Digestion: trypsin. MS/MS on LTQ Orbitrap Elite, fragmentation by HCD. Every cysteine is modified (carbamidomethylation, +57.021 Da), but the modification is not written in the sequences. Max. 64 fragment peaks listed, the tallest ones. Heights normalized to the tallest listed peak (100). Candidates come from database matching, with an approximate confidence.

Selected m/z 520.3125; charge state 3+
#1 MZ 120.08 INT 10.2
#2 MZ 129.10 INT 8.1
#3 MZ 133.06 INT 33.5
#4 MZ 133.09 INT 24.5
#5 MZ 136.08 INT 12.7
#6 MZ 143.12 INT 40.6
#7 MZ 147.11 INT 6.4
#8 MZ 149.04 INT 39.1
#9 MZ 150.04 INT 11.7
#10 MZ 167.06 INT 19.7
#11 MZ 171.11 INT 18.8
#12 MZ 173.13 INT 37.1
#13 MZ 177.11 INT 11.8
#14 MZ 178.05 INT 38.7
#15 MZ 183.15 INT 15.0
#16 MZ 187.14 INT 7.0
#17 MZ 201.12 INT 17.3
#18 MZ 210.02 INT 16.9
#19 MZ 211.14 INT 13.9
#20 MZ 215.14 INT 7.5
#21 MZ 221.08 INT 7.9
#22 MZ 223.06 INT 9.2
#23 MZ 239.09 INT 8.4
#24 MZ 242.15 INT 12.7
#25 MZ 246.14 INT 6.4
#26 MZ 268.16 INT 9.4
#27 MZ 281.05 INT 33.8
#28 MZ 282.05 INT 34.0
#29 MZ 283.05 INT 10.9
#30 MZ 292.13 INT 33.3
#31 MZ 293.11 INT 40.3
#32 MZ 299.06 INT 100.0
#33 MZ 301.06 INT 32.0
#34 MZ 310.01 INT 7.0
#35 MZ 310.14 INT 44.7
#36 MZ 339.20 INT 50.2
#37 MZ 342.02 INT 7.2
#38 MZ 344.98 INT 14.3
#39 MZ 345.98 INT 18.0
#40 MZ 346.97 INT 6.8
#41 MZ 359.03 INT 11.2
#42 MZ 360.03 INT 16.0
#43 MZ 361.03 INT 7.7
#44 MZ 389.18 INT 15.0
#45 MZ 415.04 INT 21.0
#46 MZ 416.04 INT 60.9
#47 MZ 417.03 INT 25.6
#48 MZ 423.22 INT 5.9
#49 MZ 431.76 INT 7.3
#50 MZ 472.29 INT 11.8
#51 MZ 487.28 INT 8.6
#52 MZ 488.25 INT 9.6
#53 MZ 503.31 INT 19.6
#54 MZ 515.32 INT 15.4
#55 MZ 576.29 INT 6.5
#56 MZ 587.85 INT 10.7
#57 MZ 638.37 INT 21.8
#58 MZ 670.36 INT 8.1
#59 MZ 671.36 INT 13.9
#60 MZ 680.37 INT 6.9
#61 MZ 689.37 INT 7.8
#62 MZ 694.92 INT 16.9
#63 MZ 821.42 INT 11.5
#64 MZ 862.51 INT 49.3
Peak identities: 129.10 = y1-H2O; 143.12 = a2; 147.11 = y1; 171.11 = b2; 201.12 = y4-NH3++; 431.76 = y8++; 487.28 = y9-NH3++; 515.32 = y5; 587.85 = y11++; 638.37 = y12++; 694.92 = y13++; 862.51 = y8
Proposed peptide: AVLTAIQPHLPASLK
Certainty: good, 90%
Alternatives: nothing close
Modifications: none
Theoretical neutral mass: 1557.9243 Da
Measured neutral mass: 1557.916 Da
Residues the ladder does not order: A1-V2, A5-Q7, P8-L10, P11-L14